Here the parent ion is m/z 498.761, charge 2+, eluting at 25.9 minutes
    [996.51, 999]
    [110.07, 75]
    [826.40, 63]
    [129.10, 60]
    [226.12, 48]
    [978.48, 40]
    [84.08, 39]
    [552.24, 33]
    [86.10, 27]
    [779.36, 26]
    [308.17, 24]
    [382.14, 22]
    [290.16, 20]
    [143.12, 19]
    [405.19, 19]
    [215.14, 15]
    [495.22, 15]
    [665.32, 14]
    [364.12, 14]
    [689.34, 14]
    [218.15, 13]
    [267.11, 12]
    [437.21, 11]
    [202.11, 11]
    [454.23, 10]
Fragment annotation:
m/z 218.15: y2
m/z 689.34: y6
m/z 826.40: y7
m/z 308.17: b3
m/z 437.21: b4
m/z 552.24: b5
m/z 665.32: b6
m/z 779.36: b7
m/z 454.23: b8++
m/z 405.19: y7-NH3++
m/z 290.16: b3-H2O
m/z 143.12: a2
m/z 996.51: precursor
m/z 364.12: HED-H2O internal
m/z 382.14: HED internal
m/z 495.22: LHED internal
m/z 84.08: imm. K-NH3
m/z 86.10: imm. L/I
m/z 110.07: imm. H
Suggested sequence: GLHEDLNKA (very strong)
Modifications: none | Elemental formula: C42H69N13O15 | Theoretical neutral mass: 995.5036 Da | Explained intensity: 89% | Bond coverage: 7 of 8 | From protein: Ubiquitin carboxyl-terminal hydrolase 8 (USP8, P40818) | Position in protein: 879-887 | Species: Homo sapiens | Observed mass: 995.507 Da

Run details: The sample is from Homo sapiens. Recorded for this sample: run type: fraction series; strain: SK-N-MC expressing HLA-A*02:01; material: cells; health: Ewing sarcoma; treatment: untreated; extract: HLA class I peptides (bb7.2 immunoprecipitation); fraction: 1. The samples were not digested with a protease. MS instrument: Orbitrap Fusion.